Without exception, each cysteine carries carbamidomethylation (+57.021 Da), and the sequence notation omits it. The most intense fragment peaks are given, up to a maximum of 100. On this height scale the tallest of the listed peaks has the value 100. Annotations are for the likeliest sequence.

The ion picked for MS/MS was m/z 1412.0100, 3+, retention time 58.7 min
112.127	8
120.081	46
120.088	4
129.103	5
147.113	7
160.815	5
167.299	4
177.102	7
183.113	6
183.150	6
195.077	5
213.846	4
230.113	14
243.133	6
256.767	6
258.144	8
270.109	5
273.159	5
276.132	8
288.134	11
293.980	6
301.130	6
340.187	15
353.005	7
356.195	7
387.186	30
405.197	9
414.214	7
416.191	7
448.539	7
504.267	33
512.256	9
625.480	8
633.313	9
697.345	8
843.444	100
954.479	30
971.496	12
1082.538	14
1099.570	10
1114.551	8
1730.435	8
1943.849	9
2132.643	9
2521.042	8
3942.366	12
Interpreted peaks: y(1) +K 147.113, y(3) +EE 405.197, y(4) +V 504.267, y(5) +E 633.313, y(7) +PL 843.444, y(8) +Q 971.496, y(9) +Q 1099.570, y(1)-H2O 129.103, y(2)-H2O 258.144, y(3)-H2O 387.186, y(8)-NH3 954.479, y(9)-NH3 1082.538, b(3)-H2O 288.134, b(4)-H2O 416.191, a(2) 177.102, TQ internal 230.113, LE internal 243.133, PGD internal 270.109, FQ internal 276.132, YH internal 301.130, PLE internal 340.187, QVQ internal 356.195, IYH internal 414.214, immonium F 120.081
Sequence: GFTQLPGDAIYHISDLEEDEEEGITFQVQQPLEVEEK isolated at M+1 [0.60] / other [0.40]
Neutral mass: 4233.008 Da (M+1 peak)

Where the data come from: Organism: Homo sapiens. Cleavage enzyme: trypsin. Fragmented by HCD.